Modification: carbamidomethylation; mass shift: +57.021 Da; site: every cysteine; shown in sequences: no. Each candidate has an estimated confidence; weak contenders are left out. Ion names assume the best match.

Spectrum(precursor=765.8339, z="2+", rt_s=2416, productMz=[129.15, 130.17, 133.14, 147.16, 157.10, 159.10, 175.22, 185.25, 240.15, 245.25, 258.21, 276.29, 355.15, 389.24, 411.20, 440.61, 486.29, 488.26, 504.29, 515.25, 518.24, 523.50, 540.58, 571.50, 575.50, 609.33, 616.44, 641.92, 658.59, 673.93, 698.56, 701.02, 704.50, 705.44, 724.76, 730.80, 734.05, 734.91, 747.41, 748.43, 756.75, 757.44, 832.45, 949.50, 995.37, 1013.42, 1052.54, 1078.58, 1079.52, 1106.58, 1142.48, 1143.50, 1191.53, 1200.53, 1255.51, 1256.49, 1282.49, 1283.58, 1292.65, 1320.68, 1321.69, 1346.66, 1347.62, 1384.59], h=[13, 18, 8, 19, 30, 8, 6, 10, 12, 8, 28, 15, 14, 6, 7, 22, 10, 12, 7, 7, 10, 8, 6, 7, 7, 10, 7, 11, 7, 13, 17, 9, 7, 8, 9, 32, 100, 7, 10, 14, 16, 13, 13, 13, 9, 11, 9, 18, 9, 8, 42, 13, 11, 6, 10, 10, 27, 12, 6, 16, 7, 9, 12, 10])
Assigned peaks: y_1-H2O (129.15), y_1-NH3 (130.17), y_1 (147.16), a_2 (157.10), b_2 (185.25), y_2-H2O (258.21), y_2 (276.29), y_3 (389.24), y_4 (518.24), a_5 (523.50), y_5-NH3 (616.44), y_11^2 (673.93), b_6 (698.56), y_12^2 (730.80), prec-H2O^2 (756.75), b_9-H2O (995.37), b_9 (1013.42), b_10 (1142.48), b_10 M+1 (1143.50), y_10-H2O (1191.53), b_11 (1255.51), b_11 M+1 (1256.49), y_11 (1346.66), b_12 (1384.59)
Proposed sequence: AIDDNM[Oxidation]SLDEIEK and a sodium ion in place of a proton (+21.982 Da), position not fixed by the fragments (90%)
Protein match: Carbamoyl-phosphate synthase [ammonia], mitochondrial (CPS1, P31327)
Location: 857-869

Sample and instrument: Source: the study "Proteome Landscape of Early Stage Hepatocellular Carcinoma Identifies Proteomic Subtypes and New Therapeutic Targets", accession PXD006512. Sample: Homo sapiens. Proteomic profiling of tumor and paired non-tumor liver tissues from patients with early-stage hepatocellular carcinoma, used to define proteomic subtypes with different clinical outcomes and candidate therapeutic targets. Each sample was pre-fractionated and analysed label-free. enzyme=trypsin. The spectra come from Orbitrap Fusion, and fragmentation was by HCD. Fragment masses are of low resolution, good to about 0.5 m/z.